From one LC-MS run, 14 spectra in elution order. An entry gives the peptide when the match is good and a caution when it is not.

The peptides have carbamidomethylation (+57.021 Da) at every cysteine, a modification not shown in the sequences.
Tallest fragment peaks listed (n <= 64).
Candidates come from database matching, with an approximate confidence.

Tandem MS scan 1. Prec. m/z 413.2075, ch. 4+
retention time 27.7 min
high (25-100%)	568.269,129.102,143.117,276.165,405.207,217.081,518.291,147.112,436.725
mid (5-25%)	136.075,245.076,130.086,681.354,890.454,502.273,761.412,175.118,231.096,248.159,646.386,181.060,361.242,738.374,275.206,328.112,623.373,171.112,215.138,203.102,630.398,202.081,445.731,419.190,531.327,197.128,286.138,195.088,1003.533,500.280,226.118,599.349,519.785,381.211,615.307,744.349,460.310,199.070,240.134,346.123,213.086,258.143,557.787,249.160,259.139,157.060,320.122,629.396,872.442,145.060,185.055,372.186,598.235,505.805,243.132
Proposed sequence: AVDETEIEDKGGEKK via the M+2 peak
Match probability: 0.99
PTMs: none
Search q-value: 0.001
Ion assignments:
m/z 129.102: y1-H2O
m/z 143.117: a2
m/z 518.291: y5
m/z 147.112: y1
m/z 436.725: y8-H2O++
m/z 130.086: y1-NH3
m/z 890.454: y8
m/z 502.273: y9++
m/z 761.412: y7
m/z 646.386: y6
m/z 275.206: y2
m/z 328.112: DET-H2O internal
m/z 171.112: b2
m/z 445.731: y8++
m/z 286.138: b3
m/z 1003.533: y9
m/z 500.280: y5-H2O
m/z 381.211: y7++
m/z 346.123: DET internal
m/z 258.143: a3
m/z 557.787: y10-H2O++
m/z 872.442: y8-H2O
m/z 372.186: KGGE internal

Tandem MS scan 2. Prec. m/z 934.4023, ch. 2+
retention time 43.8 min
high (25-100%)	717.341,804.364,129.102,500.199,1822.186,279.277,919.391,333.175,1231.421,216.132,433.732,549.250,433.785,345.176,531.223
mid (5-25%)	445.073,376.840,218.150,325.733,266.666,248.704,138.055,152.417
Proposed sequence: SKEMEDEVDSPATDDAK via the M+1 peak
Match probability: 0.99
PTMs: none
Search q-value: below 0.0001
Ion assignments:
m/z 717.341: y7
m/z 804.364: y8
m/z 129.102: y1-H2O
m/z 500.199: PATDD internal
m/z 919.391: y9
m/z 333.175: y3
m/z 216.132: b2
m/z 549.250: y5
m/z 345.176: b3
m/z 218.150: y2

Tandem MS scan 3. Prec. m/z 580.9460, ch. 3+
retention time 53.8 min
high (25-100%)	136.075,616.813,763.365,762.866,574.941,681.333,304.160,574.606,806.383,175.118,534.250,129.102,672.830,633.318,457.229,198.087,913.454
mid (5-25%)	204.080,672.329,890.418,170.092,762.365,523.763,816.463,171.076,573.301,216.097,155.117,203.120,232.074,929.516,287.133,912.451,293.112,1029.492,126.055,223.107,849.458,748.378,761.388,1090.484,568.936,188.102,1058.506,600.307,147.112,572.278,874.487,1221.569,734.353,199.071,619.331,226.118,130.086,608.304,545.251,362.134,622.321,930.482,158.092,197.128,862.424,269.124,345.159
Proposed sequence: QSYESVRQEVTEER via the M+1 peak
Match probability: 0.99
PTMs: none
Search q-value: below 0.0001
Ion assignments:
m/z 136.075: immonium Y
m/z 616.813: y10++
m/z 763.365: y12++ M+1
m/z 762.866: y12++
m/z 574.941: p-H2O+++ M+1
m/z 681.333: y11++
m/z 304.160: y2
m/z 574.606: p-H2O+++
m/z 806.383: y13++
m/z 175.118: y1
m/z 534.250: y4
m/z 672.830: y11-H2O++ M+1
m/z 633.318: y5
m/z 198.087: b2-H2O
m/z 672.329: y11-H2O++
m/z 890.418: y7
m/z 762.365: y6
m/z 523.763: y8++
m/z 573.301: y9++
m/z 216.097: b2
m/z 287.133: y2-NH3
m/z 293.112: YE internal
m/z 1029.492: y8-NH3
m/z 1090.484: b9-NH3
m/z 188.102: a2
m/z 199.071: b2-NH3
m/z 608.304: y10-NH3++
m/z 545.251: b9-H2O++
m/z 362.134: b3-NH3
m/z 158.092: y1-NH3

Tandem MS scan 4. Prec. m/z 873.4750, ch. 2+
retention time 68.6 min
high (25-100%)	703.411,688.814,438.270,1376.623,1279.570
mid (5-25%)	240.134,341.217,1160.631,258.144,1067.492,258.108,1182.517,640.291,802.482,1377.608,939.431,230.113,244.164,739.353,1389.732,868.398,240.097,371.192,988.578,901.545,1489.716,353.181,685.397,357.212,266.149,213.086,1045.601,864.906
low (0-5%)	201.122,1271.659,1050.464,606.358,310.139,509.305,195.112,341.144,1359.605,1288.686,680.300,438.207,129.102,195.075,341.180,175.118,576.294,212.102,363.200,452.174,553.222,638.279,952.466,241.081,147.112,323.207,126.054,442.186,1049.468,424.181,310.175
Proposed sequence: GSIVTQN[+0.9840]GSVVPPAPPPK
Match probability: 0.99
PTMs: deamidation on N7
Precursor error: -0.3 ppm
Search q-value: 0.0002
Ion assignments:
m/z 703.411: y7
m/z 438.270: y4
m/z 240.134: b3-H2O
m/z 341.217: y3
m/z 1160.631: y12
m/z 258.144: b3
m/z 802.482: y8
m/z 230.113: TQ internal
m/z 244.164: y2
m/z 1389.732: y14
m/z 988.578: y10
m/z 901.545: y9
m/z 357.212: b4
m/z 266.149: PPA internal
m/z 1045.601: y11
m/z 201.122: SI internal
m/z 1271.659: y13-NH3
m/z 606.358: y6
m/z 509.305: y5
m/z 195.112: PP internal
m/z 1288.686: y13
m/z 129.102: y1-H2O
m/z 212.102: TQ-H2O internal
m/z 363.200: PPAP internal
m/z 147.112: y1
m/z 323.207: y3-H2O

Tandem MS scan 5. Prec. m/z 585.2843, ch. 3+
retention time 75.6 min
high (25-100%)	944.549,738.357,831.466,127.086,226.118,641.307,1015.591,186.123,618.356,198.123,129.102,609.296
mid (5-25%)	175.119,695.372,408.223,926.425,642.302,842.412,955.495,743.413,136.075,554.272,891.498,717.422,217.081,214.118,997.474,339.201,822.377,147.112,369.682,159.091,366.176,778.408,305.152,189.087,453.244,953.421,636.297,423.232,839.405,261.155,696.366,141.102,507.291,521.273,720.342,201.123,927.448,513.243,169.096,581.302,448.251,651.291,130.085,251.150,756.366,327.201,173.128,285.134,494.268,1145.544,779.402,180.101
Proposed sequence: DKDLHFASTPSMTFR via the M+1 peak
Match probability: 0.98
PTMs: none
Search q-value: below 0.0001
Ion assignments:
m/z 738.357: y6
m/z 226.118: b2-H2O
m/z 641.307: y5
m/z 609.296: b5
m/z 175.119: y1
m/z 554.272: y4
m/z 997.474: y9
m/z 822.377: y7-NH3
m/z 369.682: y6++
m/z 366.176: DLH internal
m/z 305.152: b5++
m/z 423.232: y3
m/z 839.405: y7
m/z 720.342: y6-H2O
m/z 513.243: DLHF internal
m/z 581.302: a5
m/z 756.366: b6
m/z 494.268: KDLH internal

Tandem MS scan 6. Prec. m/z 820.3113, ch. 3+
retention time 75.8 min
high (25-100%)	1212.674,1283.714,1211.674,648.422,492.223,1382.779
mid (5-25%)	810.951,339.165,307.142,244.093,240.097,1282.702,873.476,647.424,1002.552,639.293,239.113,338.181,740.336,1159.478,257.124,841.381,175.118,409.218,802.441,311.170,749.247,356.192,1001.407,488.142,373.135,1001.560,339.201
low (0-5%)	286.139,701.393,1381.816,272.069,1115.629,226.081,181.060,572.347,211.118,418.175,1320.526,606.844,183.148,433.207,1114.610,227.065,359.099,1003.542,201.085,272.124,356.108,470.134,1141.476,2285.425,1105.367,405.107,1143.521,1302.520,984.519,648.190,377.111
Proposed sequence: DQECDTFNQCGTCTTFGQCK via the M+2 peak
Match probability: 0.75
Runners-up: DQECDTFN[+0.9840]QCGTCTTFGQCK via the M+1 peak, probability 0.20
Ion assignments, assuming the first:
m/z 492.223: y4
m/z 307.142: y2
m/z 244.093: b2
m/z 639.293: y5
m/z 740.336: y6
m/z 1159.478: y10
m/z 841.381: y7
m/z 749.247: b6
m/z 1001.407: y8
m/z 373.135: b3
m/z 226.081: b2-H2O
m/z 418.175: y3-NH3
m/z 227.065: b2-NH3
m/z 359.099: CDT-H2O internal
m/z 356.108: b3-NH3
m/z 1141.476: y10-H2O
m/z 405.107: ECD internal
m/z 648.190: b5
m/z 377.111: CDT internal

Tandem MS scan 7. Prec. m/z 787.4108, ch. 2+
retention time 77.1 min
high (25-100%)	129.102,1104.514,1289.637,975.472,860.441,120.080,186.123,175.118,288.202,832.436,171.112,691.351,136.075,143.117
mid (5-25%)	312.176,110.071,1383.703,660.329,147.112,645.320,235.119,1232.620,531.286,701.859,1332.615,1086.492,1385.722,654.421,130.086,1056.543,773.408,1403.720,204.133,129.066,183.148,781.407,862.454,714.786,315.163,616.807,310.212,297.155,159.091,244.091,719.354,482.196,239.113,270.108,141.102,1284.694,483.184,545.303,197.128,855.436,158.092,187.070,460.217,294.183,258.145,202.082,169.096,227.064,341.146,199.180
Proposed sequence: GLLGKEDSLENEIR via the M+1 peak
Match probability: 0.99
PTMs: none
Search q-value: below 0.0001
Ion assignments:
m/z 1104.514: y9
m/z 1289.637: y11
m/z 975.472: y8
m/z 860.441: y7
m/z 186.123: GK internal
m/z 175.118: y1
m/z 288.202: y2
m/z 171.112: b2
m/z 143.117: a2
m/z 660.329: y5
m/z 645.320: y11++
m/z 531.286: y4
m/z 701.859: y12++
m/z 1086.492: y9-H2O
m/z 773.408: y6
m/z 315.163: GKE internal
m/z 616.807: y10++
m/z 297.155: GKE-H2O internal
m/z 244.091: EN internal
m/z 158.092: y1-NH3
m/z 258.145: KE internal

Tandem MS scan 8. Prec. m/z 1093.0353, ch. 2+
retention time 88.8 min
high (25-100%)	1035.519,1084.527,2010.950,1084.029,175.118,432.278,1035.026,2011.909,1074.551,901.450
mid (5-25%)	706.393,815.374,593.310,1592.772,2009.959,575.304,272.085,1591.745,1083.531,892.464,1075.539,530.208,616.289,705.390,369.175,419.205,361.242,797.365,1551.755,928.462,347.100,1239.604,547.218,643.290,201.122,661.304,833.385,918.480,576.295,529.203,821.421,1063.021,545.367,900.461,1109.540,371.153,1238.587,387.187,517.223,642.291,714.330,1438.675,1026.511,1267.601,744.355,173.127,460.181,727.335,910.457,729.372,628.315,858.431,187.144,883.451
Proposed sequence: DSSVQVLAEEAHPIDRFDR via the M+1 peak
Match probability: 0.99
PTMs: none
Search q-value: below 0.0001
Ion assignments:
m/z 1035.519: y18++ M+1
m/z 1084.527: p-NH3++ M+1
m/z 2010.950: b18 M+1
m/z 1084.029: p-NH3++
m/z 175.118: y1
m/z 1035.026: y18++
m/z 901.450: y7-NH3
m/z 593.310: y4
m/z 2009.959: b18
m/z 575.304: y4-H2O
m/z 272.085: b3-H2O
m/z 1591.745: b15
m/z 1083.531: p-H2O++
m/z 616.289: b6
m/z 419.205: y3-H2O
m/z 1551.755: y13-NH3
m/z 918.480: y7
m/z 576.295: y4-NH3
m/z 821.421: y6
m/z 900.461: y7-H2O
m/z 1109.540: y9-NH3
m/z 371.153: b4-H2O
m/z 1238.587: y10-NH3
m/z 517.223: b5
m/z 1438.675: y12-NH3
m/z 1026.511: y18-NH3++
m/z 729.372: b7
m/z 628.315: y10++

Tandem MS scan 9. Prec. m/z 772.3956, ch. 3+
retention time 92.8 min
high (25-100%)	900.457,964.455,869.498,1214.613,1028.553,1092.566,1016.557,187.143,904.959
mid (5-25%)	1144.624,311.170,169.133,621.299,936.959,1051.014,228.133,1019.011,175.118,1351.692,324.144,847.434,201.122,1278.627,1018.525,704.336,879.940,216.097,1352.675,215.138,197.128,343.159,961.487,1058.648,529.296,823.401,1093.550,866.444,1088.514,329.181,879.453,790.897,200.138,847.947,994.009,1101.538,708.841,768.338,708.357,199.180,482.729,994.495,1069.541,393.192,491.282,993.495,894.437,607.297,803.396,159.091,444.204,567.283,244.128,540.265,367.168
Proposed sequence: LTNLDLTQHWKPVM[+15.9949]EVMSR via the M+1 peak
Match probability: 0.99
PTMs: oxidation on M14
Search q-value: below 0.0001
Ion assignments:
m/z 900.457: y8-CH4SO
m/z 964.455: y8
m/z 1028.553: y9-CH4SO
m/z 1092.566: y9
m/z 187.143: a2
m/z 904.959: y15-CH4SO++
m/z 311.170: b3-H2O
m/z 621.299: y5
m/z 936.959: y15++
m/z 175.118: y1
m/z 1351.692: y11-CH4SO
m/z 847.434: b14++
m/z 1278.627: y10
m/z 1018.525: b9-H2O
m/z 704.336: y6-CH4SO
m/z 215.138: b2
m/z 197.128: b2-H2O
m/z 343.159: NLD internal
m/z 961.487: b16++
m/z 329.181: b3
m/z 879.453: y14++
m/z 768.338: y6
m/z 708.357: y11++
m/z 482.729: y8++
m/z 393.192: y3
m/z 993.495: y16++
m/z 159.091: immonium W
m/z 444.204: TNLD internal
m/z 540.265: b5-NH3
m/z 367.168: TQH internal

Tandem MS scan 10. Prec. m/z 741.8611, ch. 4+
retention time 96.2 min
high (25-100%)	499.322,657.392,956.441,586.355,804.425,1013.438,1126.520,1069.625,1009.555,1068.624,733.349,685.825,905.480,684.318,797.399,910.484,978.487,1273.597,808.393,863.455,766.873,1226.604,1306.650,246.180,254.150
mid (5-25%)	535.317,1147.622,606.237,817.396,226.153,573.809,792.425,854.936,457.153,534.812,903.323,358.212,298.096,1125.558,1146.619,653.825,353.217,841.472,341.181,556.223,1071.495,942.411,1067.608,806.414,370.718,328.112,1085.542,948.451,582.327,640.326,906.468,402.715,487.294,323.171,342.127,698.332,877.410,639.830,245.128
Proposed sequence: KPDDEVILVHCPETYDFTM[+15.9949]ASPGVVK via the M+1 peak
Match probability: 0.99
PTMs: oxidation on M19
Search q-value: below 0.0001
Ion assignments:
m/z 499.322: y5
m/z 657.392: y7
m/z 956.441: b16++
m/z 586.355: y6
m/z 804.425: y8
m/z 1009.555: b9
m/z 905.480: y9
m/z 684.318: b6
m/z 797.399: b7
m/z 910.484: b8
m/z 808.393: b14-H2O++
m/z 766.873: b13++
m/z 1306.650: b11
m/z 246.180: y2
m/z 254.150: PGV internal
m/z 1147.622: b10 M+1
m/z 606.237: PETYD internal
m/z 817.396: b14++
m/z 226.153: b2
m/z 573.809: b10++
m/z 457.153: PDDE internal
m/z 298.096: HC internal
m/z 1146.619: b10
m/z 653.825: b11++
m/z 353.217: PGVV internal
m/z 841.472: y9-CH4SO
m/z 341.181: b3
m/z 556.223: PDDEV internal
m/z 1071.495: b18-H2O++
m/z 370.718: y8-CH4SO++
m/z 328.112: PDD internal
m/z 402.715: y8++
m/z 323.171: b3-H2O

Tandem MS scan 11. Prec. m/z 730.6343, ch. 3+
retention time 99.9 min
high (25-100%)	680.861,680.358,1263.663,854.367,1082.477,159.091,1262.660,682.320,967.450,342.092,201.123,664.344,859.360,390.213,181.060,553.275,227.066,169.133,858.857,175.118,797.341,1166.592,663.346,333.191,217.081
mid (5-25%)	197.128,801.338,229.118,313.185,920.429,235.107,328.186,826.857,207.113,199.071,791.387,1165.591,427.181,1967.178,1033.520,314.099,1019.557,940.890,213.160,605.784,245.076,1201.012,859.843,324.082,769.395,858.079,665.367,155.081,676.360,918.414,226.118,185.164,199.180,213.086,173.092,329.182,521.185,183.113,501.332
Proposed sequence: EDDLDDM[+15.9949]EKDLGDEYGWK via the M+1 peak
Match probability: 0.99
PTMs: oxidation on M7
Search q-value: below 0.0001
Ion assignments:
m/z 854.367: y7
m/z 1082.477: y9
m/z 159.091: immonium W
m/z 682.320: y5
m/z 967.450: y8
m/z 342.092: b3-H2O
m/z 859.360: y14++ M+1
m/z 390.213: y3
m/z 553.275: y4
m/z 227.066: b2-H2O
m/z 858.857: y14++
m/z 797.341: y6
m/z 333.191: y2
m/z 217.081: a2
m/z 801.338: y13++
m/z 826.857: y14-CH4SO++
m/z 605.784: y10++
m/z 245.076: b2

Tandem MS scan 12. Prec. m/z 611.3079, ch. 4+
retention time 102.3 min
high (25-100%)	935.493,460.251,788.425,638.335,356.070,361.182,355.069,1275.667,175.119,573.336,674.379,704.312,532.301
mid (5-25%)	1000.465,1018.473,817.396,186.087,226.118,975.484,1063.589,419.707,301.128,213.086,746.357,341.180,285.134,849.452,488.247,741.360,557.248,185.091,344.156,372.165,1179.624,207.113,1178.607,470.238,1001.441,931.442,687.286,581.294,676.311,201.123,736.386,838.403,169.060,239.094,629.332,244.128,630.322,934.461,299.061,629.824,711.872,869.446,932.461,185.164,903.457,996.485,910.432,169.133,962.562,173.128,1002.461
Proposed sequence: ANAYHFINSFPDKFNTLVGER via the M+2 peak
Match probability: 0.99
PTMs: none
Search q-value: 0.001
Ion assignments:
m/z 935.493: y8
m/z 460.251: y4
m/z 788.425: y7
m/z 638.335: y11++
m/z 361.182: y3
m/z 1275.667: y11
m/z 175.119: y1
m/z 573.336: y5
m/z 674.379: y6
m/z 704.312: b6
m/z 532.301: y9++
m/z 1000.465: b9-H2O
m/z 1018.473: b9
m/z 817.396: b7
m/z 186.087: b2
m/z 1063.589: y9
m/z 301.128: YH internal
m/z 213.086: PD internal
m/z 341.180: PDK internal
m/z 285.134: HF internal
m/z 488.247: FPDK internal
m/z 557.248: b5
m/z 185.091: PD-CO internal
m/z 344.156: y3-NH3
m/z 372.165: AYH internal
m/z 1178.607: y10
m/z 1001.441: b9-NH3
m/z 931.442: b8
m/z 687.286: b6-NH3
m/z 581.294: y10-NH3++
m/z 169.060: b2-NH3
m/z 629.332: y11-H2O++
m/z 244.128: DK internal
m/z 630.322: y11-NH3++ M+1
m/z 629.824: y11-NH3++
m/z 711.872: y12++

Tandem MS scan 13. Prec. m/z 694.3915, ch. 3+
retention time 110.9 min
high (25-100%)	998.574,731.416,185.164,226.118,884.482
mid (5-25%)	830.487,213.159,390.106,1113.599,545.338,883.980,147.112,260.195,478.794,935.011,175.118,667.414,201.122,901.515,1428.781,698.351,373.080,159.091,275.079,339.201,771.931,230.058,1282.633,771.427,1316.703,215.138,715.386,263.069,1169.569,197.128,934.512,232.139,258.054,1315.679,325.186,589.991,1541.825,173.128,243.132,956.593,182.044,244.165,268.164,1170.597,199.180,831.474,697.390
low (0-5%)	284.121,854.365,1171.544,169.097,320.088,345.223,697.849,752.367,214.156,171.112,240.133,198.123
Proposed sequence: IVTPQILEDDVRQEAILK via the M+1 peak
Match probability: 0.90
PTMs: none
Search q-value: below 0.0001
Ion assignments:
m/z 185.164: a2
m/z 884.482: y15++ M+1
m/z 213.159: b2
m/z 883.980: y15++
m/z 147.112: y1
m/z 260.195: y2
m/z 478.794: y8++
m/z 935.011: y16++ M+1
m/z 339.201: PQI internal
m/z 771.931: y13++ M+1
m/z 771.427: y13++
m/z 934.512: y16++
m/z 1315.679: y11
m/z 956.593: y8

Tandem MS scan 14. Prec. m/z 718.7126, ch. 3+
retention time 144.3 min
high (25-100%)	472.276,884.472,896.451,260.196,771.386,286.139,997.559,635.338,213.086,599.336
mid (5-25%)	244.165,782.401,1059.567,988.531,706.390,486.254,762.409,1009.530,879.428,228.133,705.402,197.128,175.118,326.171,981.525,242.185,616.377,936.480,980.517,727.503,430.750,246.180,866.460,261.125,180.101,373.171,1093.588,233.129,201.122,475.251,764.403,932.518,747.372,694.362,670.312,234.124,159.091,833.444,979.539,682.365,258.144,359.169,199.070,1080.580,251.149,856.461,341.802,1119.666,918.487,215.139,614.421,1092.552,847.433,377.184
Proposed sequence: DGLLKEDLLM[+15.9949]LNFYPDLK via the M+1 peak
Match probability: 0.99
PTMs: oxidation on M10
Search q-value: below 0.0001
Ion assignments:
m/z 472.276: y4
m/z 884.472: b8
m/z 896.451: y7
m/z 260.196: y2
m/z 771.386: b7
m/z 286.139: b3
m/z 997.559: b9
m/z 635.338: y5
m/z 213.086: PD internal
m/z 782.401: y6
m/z 486.254: LKED internal
m/z 1009.530: y8
m/z 879.428: y7-NH3
m/z 228.133: LN internal
m/z 326.171: PDL internal
m/z 981.525: b9-NH3 M+1
m/z 242.185: y2-H2O
m/z 980.517: b9-NH3
m/z 866.460: b8-H2O
m/z 261.125: LM[+15.9949] internal
m/z 373.171: KED internal
m/z 233.129: LM[+15.9949]-CO internal
m/z 764.403: y6-H2O
m/z 979.539: b9-H2O
m/z 258.144: a3

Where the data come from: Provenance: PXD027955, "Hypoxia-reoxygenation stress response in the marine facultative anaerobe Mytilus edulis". Sample organism: Mytilus edulis. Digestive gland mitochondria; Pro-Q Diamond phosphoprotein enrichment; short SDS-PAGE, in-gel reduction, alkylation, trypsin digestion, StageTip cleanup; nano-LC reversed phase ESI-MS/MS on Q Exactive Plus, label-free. The sample: material: digestive gland mitochondria; extract: phosphoprotein enrichment; treatment: hypoxia-reoxygenation (10 min anoxia, 15 min reoxygenation). Peptides were produced with trypsin as the protease.